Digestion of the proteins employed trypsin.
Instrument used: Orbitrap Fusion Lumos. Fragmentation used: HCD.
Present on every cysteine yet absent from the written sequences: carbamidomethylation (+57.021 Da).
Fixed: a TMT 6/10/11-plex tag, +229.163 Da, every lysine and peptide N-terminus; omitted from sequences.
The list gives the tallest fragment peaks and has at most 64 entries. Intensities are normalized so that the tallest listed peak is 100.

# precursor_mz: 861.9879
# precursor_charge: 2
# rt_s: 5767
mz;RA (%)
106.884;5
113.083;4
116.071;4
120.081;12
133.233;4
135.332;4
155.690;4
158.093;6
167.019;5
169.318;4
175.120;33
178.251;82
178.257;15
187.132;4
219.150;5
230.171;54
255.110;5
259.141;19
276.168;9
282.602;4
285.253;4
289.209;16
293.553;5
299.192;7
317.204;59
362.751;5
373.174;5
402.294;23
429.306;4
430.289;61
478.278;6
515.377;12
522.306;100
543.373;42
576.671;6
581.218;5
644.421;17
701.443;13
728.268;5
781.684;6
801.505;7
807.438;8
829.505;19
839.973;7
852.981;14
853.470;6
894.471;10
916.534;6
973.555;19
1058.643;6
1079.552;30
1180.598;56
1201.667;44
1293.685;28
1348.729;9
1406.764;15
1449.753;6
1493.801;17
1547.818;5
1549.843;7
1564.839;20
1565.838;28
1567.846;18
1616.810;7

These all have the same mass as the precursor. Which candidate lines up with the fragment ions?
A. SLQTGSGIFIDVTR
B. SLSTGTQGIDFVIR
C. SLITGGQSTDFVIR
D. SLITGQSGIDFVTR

Final answer: D, SLITGQSGIDFVTR. Matched b and y ions: 8 for A, 5 for B, 11 for C and 19 for D.

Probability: 99%
Assigned peaks:
mz,ion
175.120,y1
276.168,y2
522.306,y4
807.438,y7
894.471,y8
1079.552,y10
1180.598,y11
1293.685,y12
1406.764,y13
317.204,b1
430.289,b2
543.373,b3
644.421,b4
701.443,b5
829.505,b6
916.534,b7
973.555,b8
1201.667,b10
1348.729,b11
158.093,y1-NH3
259.141,y2-NH3
289.209,a1
402.294,a2
515.377,a3
801.505,a6
852.981,p-H2O^2+
853.470,p-NH3^2+
373.174,internal SGID
120.081,imm(F)
230.171,whole tag